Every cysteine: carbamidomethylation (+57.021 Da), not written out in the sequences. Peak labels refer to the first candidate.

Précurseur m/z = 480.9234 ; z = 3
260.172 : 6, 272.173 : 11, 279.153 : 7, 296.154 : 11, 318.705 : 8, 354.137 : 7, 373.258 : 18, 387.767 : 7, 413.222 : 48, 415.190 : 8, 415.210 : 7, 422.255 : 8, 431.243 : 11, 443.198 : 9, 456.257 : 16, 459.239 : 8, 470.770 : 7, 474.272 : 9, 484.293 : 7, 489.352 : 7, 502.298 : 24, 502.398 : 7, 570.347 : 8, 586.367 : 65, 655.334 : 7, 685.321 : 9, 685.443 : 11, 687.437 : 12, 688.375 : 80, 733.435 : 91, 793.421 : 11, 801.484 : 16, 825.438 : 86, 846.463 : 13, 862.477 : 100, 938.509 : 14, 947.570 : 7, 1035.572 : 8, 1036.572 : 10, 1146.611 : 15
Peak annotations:
373.258: y3
502.298: y4
688.375: y5
825.438: y6
413.222: y6++
938.509: y7
1035.572: y8
484.293: y4-H2O
1146.611: y9-H2O
Best match: YIEPIHWEVVR
Reliability: firm
Other candidates: none
Mods: none; Calculated monoisotopic mass: 1439.7561 Da; Precursor error: -5.4 ppm; Share of listed intensity explained: 37%; Bond coverage: 6 of 10; Protein: Carbamoyl phosphate synthase large chain (carB, P63737); Species: Escherichia coli; Neutral mass: 1439.748 Da; Termini: one end was not made by the enzyme; Residues the ladder does not order: Y1-E3, V9-R11

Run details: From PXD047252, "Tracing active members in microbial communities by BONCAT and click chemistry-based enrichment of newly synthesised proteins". The study covers Saccharomyces cerevisiae and Escherichia coli str. K-12 substr. W3110. Experimental condition: extract: newly synthesised protein eluate (amino acid-blocked streptavidin beads). The proteins had been digested by trypsin. Instrument of acquisition: Bruker Daltonics timsTOF series.